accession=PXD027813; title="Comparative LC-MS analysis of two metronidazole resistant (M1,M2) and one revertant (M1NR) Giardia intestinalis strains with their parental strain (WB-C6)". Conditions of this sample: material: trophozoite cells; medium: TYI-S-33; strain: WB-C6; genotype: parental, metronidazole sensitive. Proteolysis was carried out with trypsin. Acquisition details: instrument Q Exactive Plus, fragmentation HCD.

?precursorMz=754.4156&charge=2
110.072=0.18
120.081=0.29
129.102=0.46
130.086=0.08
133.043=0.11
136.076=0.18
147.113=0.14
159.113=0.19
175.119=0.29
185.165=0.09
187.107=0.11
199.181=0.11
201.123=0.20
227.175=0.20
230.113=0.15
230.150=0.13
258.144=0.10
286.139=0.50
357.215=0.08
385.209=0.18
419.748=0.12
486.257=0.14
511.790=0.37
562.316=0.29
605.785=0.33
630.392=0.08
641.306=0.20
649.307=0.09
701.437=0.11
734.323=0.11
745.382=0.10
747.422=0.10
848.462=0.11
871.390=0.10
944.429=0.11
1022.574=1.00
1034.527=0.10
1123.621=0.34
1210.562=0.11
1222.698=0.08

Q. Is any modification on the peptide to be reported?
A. No reportable modification.

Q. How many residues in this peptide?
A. A total of 14 residues.

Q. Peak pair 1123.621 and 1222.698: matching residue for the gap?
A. It works out to 99.077, which fits valine (V) (residue mass 99.068).

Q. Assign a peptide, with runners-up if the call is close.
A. GDIVTPSHATLLQR
Estimated confidence: almost certain, 99%

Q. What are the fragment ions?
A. 1022.574 y9; 286.139 b3; 511.790 y9++; 1123.621 y10; 175.119 y1; 562.316 y10++; 227.175 int(LL); 201.123 int(VT); 110.072 H immonium; 385.209 b4; 486.257 b5; 419.748 y7++; 199.181 int(LL-CO); 701.437 y6; 258.144 a3; 1222.698 y11; 357.215 a4; 630.392 y5

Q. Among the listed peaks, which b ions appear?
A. b3, b4 and b5.

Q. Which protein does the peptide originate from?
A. 60S acidic ribosomal protein P0 (GL50803_0017054, A8BNT0, Giardia intestinalis), residues 165 to 178.